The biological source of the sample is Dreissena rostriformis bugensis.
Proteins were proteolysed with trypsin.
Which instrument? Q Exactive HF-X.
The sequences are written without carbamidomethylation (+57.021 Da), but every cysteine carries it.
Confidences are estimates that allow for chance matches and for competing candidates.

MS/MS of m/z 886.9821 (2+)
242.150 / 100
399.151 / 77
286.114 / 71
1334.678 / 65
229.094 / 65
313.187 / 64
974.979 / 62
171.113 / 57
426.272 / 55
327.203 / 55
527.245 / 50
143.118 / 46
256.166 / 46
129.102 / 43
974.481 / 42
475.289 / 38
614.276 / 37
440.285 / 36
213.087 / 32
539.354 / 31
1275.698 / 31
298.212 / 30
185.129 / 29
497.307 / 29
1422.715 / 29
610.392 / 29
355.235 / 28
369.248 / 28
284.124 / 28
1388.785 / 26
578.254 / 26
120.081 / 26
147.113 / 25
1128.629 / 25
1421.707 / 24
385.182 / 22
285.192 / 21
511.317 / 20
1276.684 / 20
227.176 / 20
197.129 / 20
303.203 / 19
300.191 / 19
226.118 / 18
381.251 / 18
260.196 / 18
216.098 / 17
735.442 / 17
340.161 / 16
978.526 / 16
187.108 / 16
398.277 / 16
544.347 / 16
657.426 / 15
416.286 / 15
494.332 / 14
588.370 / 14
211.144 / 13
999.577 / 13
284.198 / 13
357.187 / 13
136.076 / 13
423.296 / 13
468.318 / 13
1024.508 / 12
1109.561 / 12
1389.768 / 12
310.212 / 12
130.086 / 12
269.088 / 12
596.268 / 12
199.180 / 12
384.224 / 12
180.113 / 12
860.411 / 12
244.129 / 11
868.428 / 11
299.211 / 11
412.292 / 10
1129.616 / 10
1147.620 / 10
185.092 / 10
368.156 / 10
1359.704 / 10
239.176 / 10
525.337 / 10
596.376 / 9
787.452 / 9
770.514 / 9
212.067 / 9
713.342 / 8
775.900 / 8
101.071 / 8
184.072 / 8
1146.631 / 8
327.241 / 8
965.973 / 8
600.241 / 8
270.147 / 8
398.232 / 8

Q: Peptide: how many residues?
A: The peptide has 16 residues.

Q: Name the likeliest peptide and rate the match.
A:
* NNGVLFENDLLQIGVK (0.99)

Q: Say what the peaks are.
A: imm(Q) 101.071, imm(F) 120.081, y1-H2O 129.102, y1-NH3 130.086, y1 147.113, b2-NH3 212.067, b2 229.094, b3-NH3 269.088, y3-H2O 285.192, b3 286.114, y3 303.203, a4 357.187, b4-NH3 368.156, b4 385.182, y4-H2O 398.277, y4 416.286, y5 544.347, y6 657.426, y7 770.514, y9 999.577, y10 1128.629, y11 1275.698, y12 1388.785
Probable co-eluting peptide: AVAALLAVPDADKSPQMNEFLSQIK/3 at m/z 886.14, with b2 171.113, b3 242.150, y2 260.196, b4 313.187, b5 426.272, y4 475.289, b6 539.354, y5 588.370, b7 610.392, y6 735.442, y8 978.526, y9 1109.561, y11 1334.678, y12 1421.707